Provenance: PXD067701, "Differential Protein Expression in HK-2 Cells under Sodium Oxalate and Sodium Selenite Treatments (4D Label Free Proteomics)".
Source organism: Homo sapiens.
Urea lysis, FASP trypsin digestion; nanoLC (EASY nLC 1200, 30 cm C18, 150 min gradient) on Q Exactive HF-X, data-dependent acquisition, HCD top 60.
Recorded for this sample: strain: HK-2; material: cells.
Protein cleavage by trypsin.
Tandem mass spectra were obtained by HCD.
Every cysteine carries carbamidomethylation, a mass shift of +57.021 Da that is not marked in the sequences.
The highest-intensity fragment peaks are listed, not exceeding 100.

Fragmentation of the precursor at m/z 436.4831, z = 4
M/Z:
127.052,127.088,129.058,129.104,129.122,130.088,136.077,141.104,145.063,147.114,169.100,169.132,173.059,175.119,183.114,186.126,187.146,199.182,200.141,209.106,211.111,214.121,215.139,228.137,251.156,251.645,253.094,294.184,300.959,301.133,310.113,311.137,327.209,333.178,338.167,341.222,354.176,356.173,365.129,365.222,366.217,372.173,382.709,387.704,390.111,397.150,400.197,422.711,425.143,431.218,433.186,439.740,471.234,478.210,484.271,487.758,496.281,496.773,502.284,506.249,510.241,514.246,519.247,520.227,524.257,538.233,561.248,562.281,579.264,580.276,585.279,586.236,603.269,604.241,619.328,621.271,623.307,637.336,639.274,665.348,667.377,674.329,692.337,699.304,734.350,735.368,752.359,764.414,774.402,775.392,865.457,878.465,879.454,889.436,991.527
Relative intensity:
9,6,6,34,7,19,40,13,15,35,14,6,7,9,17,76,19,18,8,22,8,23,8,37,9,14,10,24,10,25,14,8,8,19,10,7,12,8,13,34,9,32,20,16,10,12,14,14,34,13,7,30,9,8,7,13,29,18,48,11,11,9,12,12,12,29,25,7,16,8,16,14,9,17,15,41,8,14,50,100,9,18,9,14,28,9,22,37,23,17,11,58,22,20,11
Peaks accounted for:
- 147.114: y1
- 294.184: y2
- 365.222: y3
- 183.114: y3++
- 502.284: y4
- 251.645: y4++
- 665.348: y5
- 333.178: y5++
- 764.414: y6
- 382.709: y6++
- 878.465: y7
- 439.740: y7++
- 991.527: y8
- 496.281: y8++
- 173.059: b2
- 425.143: b4
- 538.233: b5
- 639.274: b6
- 752.359: b7
- 865.457: b8
- 129.104: y1-H2O
- 130.088: y1-NH3
- 484.271: y4-H2O
- 431.218: y7-NH3++
- 487.758: y8-NH3++
- 520.227: b5-H2O
- 621.271: b6-H2O
- 311.137: b6-H2O++
- 734.350: b7-H2O
- 145.063: a2
- 397.150: a4
- 186.126: int(NV-CO)
- 187.146: int(LT-CO)
- 200.141: int(LN-CO)
- 209.106: int(HA)
- 214.121: int(NV)
- 215.139: int(LT)
- 228.137: int(LN)
- 253.094: int(DH)
- 301.133: int(YH)
- 341.222: int(LLN)
- 356.173: int(HAF)
- 372.173: int(YHA)
- 514.246: int(NVYH)
- 136.077: Y immonium
Putative IDs:
1) DGDHLTLLNVYHAFK [0.99]
Modified residues: none; Precursor error: +14.0 ppm; Intensity explained: 65%; Backbone bonds with an ion: 12 of 14; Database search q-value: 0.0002; Specificity: one end was not made by the enzyme